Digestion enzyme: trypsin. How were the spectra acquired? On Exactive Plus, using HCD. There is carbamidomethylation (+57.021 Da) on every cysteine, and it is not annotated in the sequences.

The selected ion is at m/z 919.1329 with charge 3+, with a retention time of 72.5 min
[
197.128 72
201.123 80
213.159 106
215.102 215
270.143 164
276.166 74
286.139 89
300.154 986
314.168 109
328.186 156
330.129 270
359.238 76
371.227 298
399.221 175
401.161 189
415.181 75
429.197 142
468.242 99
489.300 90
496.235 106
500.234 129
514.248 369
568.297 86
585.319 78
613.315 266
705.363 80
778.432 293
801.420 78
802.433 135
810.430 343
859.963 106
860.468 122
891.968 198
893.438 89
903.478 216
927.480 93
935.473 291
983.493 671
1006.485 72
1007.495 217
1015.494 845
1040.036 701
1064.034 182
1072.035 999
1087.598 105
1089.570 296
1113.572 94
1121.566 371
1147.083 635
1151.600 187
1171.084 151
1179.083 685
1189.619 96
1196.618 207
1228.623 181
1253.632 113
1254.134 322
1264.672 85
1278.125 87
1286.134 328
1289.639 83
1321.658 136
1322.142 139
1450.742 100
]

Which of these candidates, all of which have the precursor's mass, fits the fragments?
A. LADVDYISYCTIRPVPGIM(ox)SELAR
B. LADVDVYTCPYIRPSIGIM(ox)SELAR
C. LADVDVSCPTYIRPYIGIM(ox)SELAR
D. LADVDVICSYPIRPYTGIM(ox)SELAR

Answer: D (LADVDVICSYPIRPYTGIM(ox)SELAR).

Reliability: secure, 99%
Assigned peaks:
213.159: int(VI)
215.102: int(DV)
286.139: int(ADV)
300.154: b3
314.168: int(VDV)
328.186: int(DVI)
330.129: int(DVD)
359.238: y3
371.227: a4
399.221: b4
429.197: int(DVDV)
496.235: b5-H2O
514.248: b5
585.319: a6
613.315: b6
705.363: y12 2+
778.432: y14-CH4SO 2+
801.420: y14-H2O 2+
810.430: y14 2+
859.963: y15-CH4SO 2+
860.468: y15-CH4SO 2+ isotope
891.968: y15 2+
903.478: y16-CH4SO 2+
935.473: y16 2+
983.493: y17-CH4SO 2+
1006.485: y17-H2O 2+
1015.494: y17 2+
1040.036: y18-CH4SO 2+
1072.035: y18 2+
1089.570: y19-CH4SO 2+
1121.566: y19 2+
1147.083: y20-CH4SO 2+
1179.083: y20 2+
1189.619: y11-CH4SO
1196.618: y21-CH4SO 2+
1228.623: y21 2+
1253.632: y11
1254.134: y22-CH4SO 2+
1286.134: y22 2+
1321.658: y23 2+